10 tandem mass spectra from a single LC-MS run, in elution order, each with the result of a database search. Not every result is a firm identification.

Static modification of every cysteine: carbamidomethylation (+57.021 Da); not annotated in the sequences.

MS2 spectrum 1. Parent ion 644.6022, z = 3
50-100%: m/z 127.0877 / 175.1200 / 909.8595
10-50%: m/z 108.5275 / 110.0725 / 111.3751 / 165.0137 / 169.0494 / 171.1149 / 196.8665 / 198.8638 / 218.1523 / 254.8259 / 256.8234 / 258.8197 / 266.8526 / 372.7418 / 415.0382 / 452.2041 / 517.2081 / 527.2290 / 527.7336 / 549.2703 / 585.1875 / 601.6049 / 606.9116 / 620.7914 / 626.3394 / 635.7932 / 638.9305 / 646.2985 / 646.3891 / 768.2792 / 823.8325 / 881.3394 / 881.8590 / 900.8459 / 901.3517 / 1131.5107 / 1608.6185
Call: IGDGSSNDDKDEQSSAER plus a sodium ion in place of a proton (+21.982 Da), site not determined (low)
Precursor neutral mass: 1930.785 Da
Annotation:
171.1149,b2
175.1200,y1
452.2041,y8-H2O²⁺
549.2703,y5
606.9116,y17³⁺
638.9305,p-NH3³⁺
768.2792,b8
823.8325,y15²⁺
881.3394,y16²⁺
900.8459,y17-H2O²⁺
901.3517,y17-NH3²⁺
909.8595,y17²⁺

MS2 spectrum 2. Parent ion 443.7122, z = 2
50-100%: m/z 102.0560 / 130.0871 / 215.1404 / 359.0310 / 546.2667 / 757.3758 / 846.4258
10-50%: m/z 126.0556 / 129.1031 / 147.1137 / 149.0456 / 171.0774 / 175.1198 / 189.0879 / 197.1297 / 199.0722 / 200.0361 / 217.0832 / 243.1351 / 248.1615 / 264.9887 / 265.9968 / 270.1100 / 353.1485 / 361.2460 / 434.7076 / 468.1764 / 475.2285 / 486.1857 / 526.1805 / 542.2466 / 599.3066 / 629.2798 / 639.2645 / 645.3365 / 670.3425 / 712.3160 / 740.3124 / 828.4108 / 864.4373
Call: ESATDLTK with a sodium ion in place of a proton (+21.982 Da); the site is not settled (high)
From protein: Cytochrome b-c1 complex subunit 2, mitochondrial (QCR2, P83782)
Residues: 23-30
Precursor neutral mass: 885.410 Da
Annotation:
102.0560,a1
129.1031,y1-H2O
130.0871,y1-NH3
147.1137,y1
189.0879,a2
199.0722,b2-H2O
217.0832,b2
248.1615,y2
270.1100,b3-H2O
361.2460,y3
434.7076,p-H2O²⁺
526.1805,b5
599.3066,y5
639.2645,b6
670.3425,y6
712.3160,a7
740.3124,b7
757.3758,y7

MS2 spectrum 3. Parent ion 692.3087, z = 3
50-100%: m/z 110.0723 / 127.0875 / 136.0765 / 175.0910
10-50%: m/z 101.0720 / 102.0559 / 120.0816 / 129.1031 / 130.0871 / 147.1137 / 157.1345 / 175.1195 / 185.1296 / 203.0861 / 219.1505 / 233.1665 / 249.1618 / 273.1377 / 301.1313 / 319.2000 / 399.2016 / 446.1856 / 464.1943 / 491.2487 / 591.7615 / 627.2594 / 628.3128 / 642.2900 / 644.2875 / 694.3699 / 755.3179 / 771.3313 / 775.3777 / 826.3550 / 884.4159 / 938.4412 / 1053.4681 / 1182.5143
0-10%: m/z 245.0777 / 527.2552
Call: HYYYQASNYLEDQHDK via the M+1 peak (very high)
Formula: C93H124N24O31
From protein: DUF1776-domain-containing protein (CAALFM_CR06620WA, A0A1D8PT92)
Residues: 15-30
Precursor neutral mass: 2073.904 Da (M+1 peak)
Residues the ladder does not order: H1-Y2, S7-Y9, H14-D15
Annotation:
101.0720,imm. Q
102.0559,imm. E
110.0723,imm. H
129.1031,y1-H2O
130.0871,y1-NH3
136.0765,imm. Y
147.1137,y1
245.0777,internal-ED
273.1377,a2
301.1313,b2
399.2016,y3
446.1856,b3-H2O
464.1943,b3
527.2552,y4
627.2594,b4
642.2900,y5
755.3179,b5
771.3313,y6
826.3550,b6
884.4159,y7

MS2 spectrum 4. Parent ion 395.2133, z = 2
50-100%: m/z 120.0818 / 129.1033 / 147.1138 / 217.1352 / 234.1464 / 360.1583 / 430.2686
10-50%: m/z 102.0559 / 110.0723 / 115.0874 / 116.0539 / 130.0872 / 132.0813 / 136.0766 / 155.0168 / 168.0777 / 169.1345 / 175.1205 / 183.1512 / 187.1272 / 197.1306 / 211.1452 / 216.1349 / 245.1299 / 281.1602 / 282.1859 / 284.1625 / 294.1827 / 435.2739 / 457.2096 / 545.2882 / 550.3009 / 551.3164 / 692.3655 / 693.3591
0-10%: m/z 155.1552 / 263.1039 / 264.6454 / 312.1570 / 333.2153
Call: PFDPVSK (very high)
Formula: C37H56N8O11
Precursor neutral mass: 788.412 Da
Residues the ladder does not order: none
Annotation:
120.0818,imm. F
129.1033,y1-H2O
130.0872,y1-NH3
147.1138,y1
169.1345,internal-PV-CO
197.1306,internal-PV
216.1349,y2-H2O
217.1352,a2
234.1464,y2
245.1299,b2
263.1039,internal-FD
284.1625,internal-PVS
312.1570,internal-DPV
333.2153,y3
360.1583,b3
430.2686,y4
457.2096,b4
692.3655,y6

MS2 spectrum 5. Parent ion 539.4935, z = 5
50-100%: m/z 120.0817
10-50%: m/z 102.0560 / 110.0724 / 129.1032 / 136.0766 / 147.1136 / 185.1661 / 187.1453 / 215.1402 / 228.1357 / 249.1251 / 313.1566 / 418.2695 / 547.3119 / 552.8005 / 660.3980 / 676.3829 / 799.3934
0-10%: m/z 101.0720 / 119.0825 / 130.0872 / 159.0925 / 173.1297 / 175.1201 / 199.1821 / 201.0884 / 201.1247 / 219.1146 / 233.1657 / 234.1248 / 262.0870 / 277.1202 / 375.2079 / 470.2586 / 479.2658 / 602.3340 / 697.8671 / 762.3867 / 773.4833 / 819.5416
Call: KPIHAEPPSFVEQSTAAEILETGIK via the M+1 peak (high)
Formula: C121H194N30O39
From protein: ATP synthase subunit beta (ATP2, A0A1D8PKZ9)
Residues: 141-165
Precursor neutral mass: 2692.431 Da (M+1 peak)
Residues the ladder does not order: K1-E6, P7-S9, E12-E18, T22-I24
Annotation:
101.0720,imm. Q
102.0560,imm. E
110.0724,imm. H
120.0817,imm. F
129.1032,y1-H2O
130.0872,y1-NH3
147.1136,y1
201.0884,internal-AE
201.1247,y4-NH3²⁺
418.2695,y4
470.2586,b9-H2O²⁺
479.2658,b9²⁺
547.3119,y5
552.8005,b10²⁺
602.3340,b11²⁺
660.3980,y6
676.3829,b6
773.4833,y7

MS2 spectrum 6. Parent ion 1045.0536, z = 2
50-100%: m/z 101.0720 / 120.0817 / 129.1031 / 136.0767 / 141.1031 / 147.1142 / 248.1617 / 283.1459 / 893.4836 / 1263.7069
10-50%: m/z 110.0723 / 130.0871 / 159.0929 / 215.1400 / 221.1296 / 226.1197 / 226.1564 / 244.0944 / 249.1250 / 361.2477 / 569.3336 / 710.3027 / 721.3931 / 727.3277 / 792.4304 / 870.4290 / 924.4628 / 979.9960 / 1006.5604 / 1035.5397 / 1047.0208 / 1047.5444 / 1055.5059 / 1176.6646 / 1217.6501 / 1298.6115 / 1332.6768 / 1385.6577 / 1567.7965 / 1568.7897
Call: KPTELWDWDTLKQDLAK via the M+2 peak (high)
Formula: C96H147N23O29
From protein: Ribonucleoside-diphosphate reductase (RNR1, Q5A0N3)
Residues: 577-593
Precursor neutral mass: 2088.093 Da (M+2 peak)
Residues the ladder does not order: T3-L5, W8-L11, K12-A16
Annotation:
101.0720,imm. Q
129.1031,y1-H2O
130.0871,y1-NH3
147.1142,y1
159.0929,imm. W
226.1564,b2
569.3336,b5
870.4290,b7
979.9960,y16²⁺
1035.5397,p-NH3²⁺
1217.6501,y10
1332.6768,y11
1385.6577,b11

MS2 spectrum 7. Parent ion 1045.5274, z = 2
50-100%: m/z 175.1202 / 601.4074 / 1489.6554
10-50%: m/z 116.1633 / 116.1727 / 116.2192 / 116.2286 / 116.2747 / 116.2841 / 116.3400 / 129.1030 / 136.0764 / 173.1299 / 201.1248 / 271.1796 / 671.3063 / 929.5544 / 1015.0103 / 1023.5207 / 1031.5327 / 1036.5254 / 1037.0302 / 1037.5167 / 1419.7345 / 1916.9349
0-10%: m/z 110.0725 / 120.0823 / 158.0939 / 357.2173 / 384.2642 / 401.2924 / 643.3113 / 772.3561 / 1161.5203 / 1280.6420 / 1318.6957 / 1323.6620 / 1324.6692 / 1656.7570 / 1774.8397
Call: SIVGYETPYENVDTVLIR with a sodium ion in place of a proton (+21.982 Da); the site is not settled (low)
Precursor neutral mass: 2089.040 Da
Annotation:
136.0764,imm. Y
158.0939,y1-NH3
173.1299,a2
175.1202,y1
201.1248,b2
271.1796,y2-NH3
357.2173,b4
384.2642,y3-NH3
401.2924,y3
601.4074,y5
643.3113,a6
671.3063,b6
772.3561,b7
929.5544,y8
1036.5254,p-H2O²⁺
1037.0302,p-NH3²⁺
1161.5203,b10
1318.6957,y11
1419.7345,y12
1489.6554,b13

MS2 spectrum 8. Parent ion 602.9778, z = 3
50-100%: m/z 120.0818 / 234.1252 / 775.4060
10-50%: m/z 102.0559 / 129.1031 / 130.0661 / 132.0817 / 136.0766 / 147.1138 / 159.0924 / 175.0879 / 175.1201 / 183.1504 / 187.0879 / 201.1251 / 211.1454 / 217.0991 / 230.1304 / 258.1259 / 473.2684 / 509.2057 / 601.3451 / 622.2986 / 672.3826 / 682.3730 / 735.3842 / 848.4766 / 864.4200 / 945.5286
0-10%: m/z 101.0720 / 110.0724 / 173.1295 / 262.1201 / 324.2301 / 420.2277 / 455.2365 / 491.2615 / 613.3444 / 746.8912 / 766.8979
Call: AWGEQLLESVAGQQIR and a sodium ion in place of a proton (+21.982 Da), position not fixed by the fragments (low)
Precursor neutral mass: 1805.912 Da
Annotation:
101.0720,imm. Q
102.0559,imm. E
159.0924,imm. W
175.1201,y1
230.1304,a2
258.1259,b2
601.3451,y5
672.3826,y6
682.3730,y12²⁺
746.8912,y13²⁺
766.8979,y14-NH3²⁺
775.4060,y14²⁺

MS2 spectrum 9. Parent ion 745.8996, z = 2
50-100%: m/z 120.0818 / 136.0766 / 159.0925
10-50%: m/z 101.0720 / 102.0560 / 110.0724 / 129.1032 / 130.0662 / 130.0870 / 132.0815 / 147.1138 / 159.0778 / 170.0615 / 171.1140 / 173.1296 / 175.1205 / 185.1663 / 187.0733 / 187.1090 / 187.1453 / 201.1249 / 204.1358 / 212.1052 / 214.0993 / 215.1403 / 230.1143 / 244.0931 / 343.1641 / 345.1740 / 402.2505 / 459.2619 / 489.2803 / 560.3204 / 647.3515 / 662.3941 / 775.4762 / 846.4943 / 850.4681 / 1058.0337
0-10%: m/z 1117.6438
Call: WWNEVLPTFIGK via the M+1 peak (high)
Formula: C74H104N16O17
From protein: Ifr2p (IFR2, A0A1D8PSE7)
Residues: 310-321
Precursor neutral mass: 1489.785 Da (M+1 peak)
Residues the ladder does not order: N3-V5, P7-I10
Annotation:
102.0560,imm. E
120.0818,imm. F
129.1032,y1-H2O
130.0870,y1-NH3
147.1138,y1
159.0925,imm. W
187.1090,y2-NH3
204.1358,y2
343.1641,internal-NEV
345.1740,a2
459.2619,internal-LPTF
662.3941,y6
775.4762,y7
1117.6438,y10

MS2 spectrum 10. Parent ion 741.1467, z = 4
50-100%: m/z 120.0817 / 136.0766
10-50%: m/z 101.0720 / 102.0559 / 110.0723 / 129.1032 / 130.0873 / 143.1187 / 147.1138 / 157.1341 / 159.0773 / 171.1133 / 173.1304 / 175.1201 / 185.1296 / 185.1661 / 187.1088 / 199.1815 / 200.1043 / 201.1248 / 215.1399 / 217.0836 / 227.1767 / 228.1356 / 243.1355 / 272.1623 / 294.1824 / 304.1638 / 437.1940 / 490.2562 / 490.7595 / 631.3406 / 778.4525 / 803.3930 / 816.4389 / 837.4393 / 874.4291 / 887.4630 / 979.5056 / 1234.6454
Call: unidentified
Precursor neutral mass: 2960.558 Da

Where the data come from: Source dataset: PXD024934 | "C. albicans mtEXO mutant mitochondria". Sample organism: Candida albicans. Isolated mitochondria; filter-aided sample preparation with trypsin digestion on 30 kDa spin filters; LC-MS/MS on an LTQ Orbitrap Elite. Sample conditions: material: isolated mitochondria; extract: FASP trypsin digest. The protease used was trypsin. MS2 spectra: HCD, acquired on LTQ Orbitrap Elite.